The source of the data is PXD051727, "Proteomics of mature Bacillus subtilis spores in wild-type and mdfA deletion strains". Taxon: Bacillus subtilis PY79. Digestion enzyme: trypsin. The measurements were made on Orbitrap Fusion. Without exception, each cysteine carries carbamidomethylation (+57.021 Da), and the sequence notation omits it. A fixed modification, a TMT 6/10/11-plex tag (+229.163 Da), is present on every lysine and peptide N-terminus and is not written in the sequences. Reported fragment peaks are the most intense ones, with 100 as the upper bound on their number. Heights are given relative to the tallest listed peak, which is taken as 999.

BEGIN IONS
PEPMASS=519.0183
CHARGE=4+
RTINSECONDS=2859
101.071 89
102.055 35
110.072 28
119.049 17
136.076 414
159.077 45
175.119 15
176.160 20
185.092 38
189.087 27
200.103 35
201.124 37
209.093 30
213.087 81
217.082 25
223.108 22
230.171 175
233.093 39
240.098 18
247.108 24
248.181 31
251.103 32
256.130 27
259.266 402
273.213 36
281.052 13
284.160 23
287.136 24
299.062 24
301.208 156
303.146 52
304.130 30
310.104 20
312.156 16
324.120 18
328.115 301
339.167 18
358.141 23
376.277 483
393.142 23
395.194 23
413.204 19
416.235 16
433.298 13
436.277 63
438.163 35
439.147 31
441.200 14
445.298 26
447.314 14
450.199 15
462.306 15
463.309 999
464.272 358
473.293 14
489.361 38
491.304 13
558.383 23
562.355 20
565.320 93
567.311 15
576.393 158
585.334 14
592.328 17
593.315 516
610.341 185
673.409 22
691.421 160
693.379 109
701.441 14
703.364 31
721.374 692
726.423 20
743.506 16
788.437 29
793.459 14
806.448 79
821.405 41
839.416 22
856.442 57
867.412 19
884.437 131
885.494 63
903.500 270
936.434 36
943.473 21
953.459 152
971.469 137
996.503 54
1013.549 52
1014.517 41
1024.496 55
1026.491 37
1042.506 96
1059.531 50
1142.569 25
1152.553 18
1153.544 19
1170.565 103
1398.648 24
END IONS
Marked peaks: [(101.071, "Imm-Q"), (102.055, "Imm-E"), (136.076, "Imm-Y"), (159.077, "internal SA"), (185.092, "internal PD-CO"), (200.103, "internal AQ"), (201.124, "internal LS"), (213.087, "internal PD"), (223.108, "internal YS-CO"), (230.171, "tag ion"), (233.093, "internal YS-H2O"), (251.103, "internal YS"), (273.213, "a1"), (287.136, "internal SAQ"), (301.208, "b1"), (328.115, "internal PDD"), (376.277, "y1"), (436.277, "a2"), (441.200, "internal PDDL"), (445.298, "y2-H2O"), (450.199, "internal QYSA"), (463.309, "y2"), (464.272, "b2"), (558.383, "y3-H2O"), (565.320, "a3"), (576.393, "y3"), (593.315, "b3"), (673.409, "y4-H2O"), (691.421, "y4"), (693.379, "a4"), (703.364, "b4-H2O"), (721.374, "b4"), (788.437, "y5-H2O"), (806.448, "y5"), (856.442, "a5"), (867.412, "b5-NH3"), (884.437, "b5"), (885.494, "y6-H2O"), (903.500, "y6"), (943.473, "a6"), (953.459, "b6-H2O"), (971.469, "b6"), (1013.549, "y7-H2O"), (1014.517, "a7"), (1024.496, "b7-H2O"), (1042.506, "b7"), (1142.569, "a8"), (1152.553, "b8-H2O"), (1153.544, "b8-NH3"), (1170.565, "b8")]
Sequence: AYEQYSAQPDDLSK
Confidence in the match: 99%
Matched intensity: 79% | Backbone bonds with an ion: 13 of 13 | Precursor neutral mass: 2072.044 Da | Order not shown by the fragments: none